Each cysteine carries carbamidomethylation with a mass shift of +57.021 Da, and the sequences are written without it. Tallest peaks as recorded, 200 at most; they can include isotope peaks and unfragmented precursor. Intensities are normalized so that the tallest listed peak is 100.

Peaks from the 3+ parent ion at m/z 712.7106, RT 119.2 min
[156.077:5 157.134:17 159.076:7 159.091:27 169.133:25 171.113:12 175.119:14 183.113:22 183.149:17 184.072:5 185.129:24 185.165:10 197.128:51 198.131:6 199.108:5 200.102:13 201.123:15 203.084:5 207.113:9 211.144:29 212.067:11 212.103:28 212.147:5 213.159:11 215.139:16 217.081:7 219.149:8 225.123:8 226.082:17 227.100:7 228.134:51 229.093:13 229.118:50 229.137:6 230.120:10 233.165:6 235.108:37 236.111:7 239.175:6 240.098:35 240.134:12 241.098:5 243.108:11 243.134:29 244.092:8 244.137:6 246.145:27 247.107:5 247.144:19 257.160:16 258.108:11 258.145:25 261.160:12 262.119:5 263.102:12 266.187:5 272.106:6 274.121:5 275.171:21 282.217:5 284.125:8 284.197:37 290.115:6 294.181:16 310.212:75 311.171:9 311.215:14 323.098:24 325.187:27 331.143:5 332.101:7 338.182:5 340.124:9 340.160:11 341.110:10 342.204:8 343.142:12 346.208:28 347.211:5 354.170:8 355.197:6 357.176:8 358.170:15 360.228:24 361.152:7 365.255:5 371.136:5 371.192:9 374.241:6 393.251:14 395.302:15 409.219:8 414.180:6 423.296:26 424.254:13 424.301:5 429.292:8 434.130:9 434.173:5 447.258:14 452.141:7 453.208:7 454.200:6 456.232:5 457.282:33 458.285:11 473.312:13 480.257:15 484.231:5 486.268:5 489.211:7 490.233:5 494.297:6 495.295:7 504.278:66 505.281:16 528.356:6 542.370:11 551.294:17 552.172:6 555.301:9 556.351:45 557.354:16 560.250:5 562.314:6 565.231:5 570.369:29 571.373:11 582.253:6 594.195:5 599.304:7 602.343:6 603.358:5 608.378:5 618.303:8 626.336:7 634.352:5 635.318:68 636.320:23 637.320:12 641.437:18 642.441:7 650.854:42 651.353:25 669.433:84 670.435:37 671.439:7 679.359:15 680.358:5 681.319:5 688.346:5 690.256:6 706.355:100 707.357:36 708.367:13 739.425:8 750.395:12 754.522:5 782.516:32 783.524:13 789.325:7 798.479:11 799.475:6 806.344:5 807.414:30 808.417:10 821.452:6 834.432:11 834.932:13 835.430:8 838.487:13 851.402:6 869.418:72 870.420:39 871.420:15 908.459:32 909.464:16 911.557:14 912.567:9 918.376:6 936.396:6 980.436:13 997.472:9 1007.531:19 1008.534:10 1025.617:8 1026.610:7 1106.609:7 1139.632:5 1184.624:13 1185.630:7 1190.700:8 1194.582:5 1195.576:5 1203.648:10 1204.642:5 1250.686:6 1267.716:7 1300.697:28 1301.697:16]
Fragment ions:
706.36 y7
669.43 b6
310.21 b3
869.42 y8
635.32 y6
504.28 y5
556.35 internal PVIFV
870.42 y8 13C
670.44 b6 13C
707.36 y7 13C
457.28 internal PVIF
782.52 b7
211.14 b2
570.37 b5
346.21 y3
423.30 b4
258.15 y2-17
360.23 internal VIF
636.32 y6 13C
275.17 y2
641.44 a6
183.15 a2
557.35 internal PVIFV 13C
505.28 y5 13C
257.16 y2-18
358.17 internal GTAQ
871.42 y8 13C2
395.30 a4
447.26 y4
911.56 b8
311.22 b3 13C
473.31 internal IFVI
783.52 b7 13C
708.37 y7 13C2
637.32 y6 13C2
571.37 b5 13C
542.37 a5
458.29 internal PVIF 13C
912.57 b8 13C
997.47 y9
342.20 internal VIE
357.18 internal IEN
642.44 a6 13C
671.44 b6 13C2
361.15 internal AMGT
272.11 internal MGT-18
851.40 y8-18
1250.69 b11-17
290.12 internal MGT
282.22 a3
486.27 y5-18
424.30 b4 13C
490.23 y9-18^2+
212.15 b2 13C
347.21 y3 13C
688.35 y7-18
754.52 a7
Interpretation: LPVIFVIENNQYAMGTAQK (prob. 0.99)
Monoisotopic mass: 2135.1085 Da
Precursor error: +0.7 ppm
Share of listed intensity explained: 43%
Cleavages seen: 15 of 18
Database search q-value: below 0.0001
Protein match: Pyruvate dehydrogenase E1 component subunit alpha (pdhA, Q5LR89)
Precursor neutral mass: 2135.110 Da

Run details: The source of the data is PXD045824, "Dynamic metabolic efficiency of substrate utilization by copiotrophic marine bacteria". Species in the dataset: Alteromonas macleodii and Ruegeria pomeroyi DSS-3. The sample: strain: DSS-3; material: cells; medium: acetate. Proteins were cut into peptides with trypsin. Data were collected on Orbitrap Fusion.